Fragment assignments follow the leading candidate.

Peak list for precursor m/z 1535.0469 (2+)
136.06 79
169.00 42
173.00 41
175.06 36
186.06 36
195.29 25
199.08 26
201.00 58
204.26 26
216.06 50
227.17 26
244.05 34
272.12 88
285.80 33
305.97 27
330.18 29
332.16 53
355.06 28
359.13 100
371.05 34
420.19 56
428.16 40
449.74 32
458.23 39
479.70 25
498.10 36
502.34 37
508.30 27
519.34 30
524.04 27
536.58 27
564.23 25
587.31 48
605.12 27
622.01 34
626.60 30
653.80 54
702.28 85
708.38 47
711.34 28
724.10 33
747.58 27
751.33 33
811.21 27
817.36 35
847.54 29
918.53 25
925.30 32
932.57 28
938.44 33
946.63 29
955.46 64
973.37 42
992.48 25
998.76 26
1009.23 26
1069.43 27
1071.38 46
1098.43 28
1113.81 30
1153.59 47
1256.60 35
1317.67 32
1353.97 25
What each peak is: none made
Match: unidentified
Measured neutral mass: 3068.079 Da

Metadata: Biological source: Mus musculus. Data were collected on Orbitrap Fusion Lumos. The fragment scans are low resolution (about ±0.5 m/z).